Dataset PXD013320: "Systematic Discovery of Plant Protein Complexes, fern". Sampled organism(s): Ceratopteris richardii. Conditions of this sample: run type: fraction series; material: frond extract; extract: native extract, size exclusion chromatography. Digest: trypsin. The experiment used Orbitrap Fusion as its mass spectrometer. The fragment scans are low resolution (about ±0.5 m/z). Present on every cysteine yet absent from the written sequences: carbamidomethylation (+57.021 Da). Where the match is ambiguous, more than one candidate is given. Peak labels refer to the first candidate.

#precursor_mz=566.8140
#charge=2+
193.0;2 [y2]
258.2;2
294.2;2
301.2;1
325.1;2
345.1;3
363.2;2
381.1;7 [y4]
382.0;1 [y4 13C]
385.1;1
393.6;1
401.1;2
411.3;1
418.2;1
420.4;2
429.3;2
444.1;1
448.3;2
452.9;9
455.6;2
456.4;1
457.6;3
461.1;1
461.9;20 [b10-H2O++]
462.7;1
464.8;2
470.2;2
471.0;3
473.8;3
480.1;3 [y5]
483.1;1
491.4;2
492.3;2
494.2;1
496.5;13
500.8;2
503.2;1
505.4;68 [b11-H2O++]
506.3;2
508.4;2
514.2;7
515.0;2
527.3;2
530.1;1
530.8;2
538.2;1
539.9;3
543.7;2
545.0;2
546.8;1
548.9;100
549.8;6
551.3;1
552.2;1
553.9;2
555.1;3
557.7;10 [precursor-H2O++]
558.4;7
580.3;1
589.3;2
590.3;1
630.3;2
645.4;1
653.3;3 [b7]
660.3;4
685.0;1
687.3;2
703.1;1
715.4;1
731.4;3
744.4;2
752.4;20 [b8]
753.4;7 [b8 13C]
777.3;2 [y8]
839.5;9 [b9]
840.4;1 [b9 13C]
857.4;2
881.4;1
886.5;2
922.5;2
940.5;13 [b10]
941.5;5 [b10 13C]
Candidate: AGVKPVTVSTSS
Confidence: 99%
Could also be: none in contention
Molecular formula: C48H85N13O18
Calculated monoisotopic mass: 1131.6136 Da
Error: -0.1 ppm
Intensity explained: 41%
Organism: Ceratopteris richardii
Observed mass: 1131.613 Da
Stretches of unproven order: A1-K4, P5-T7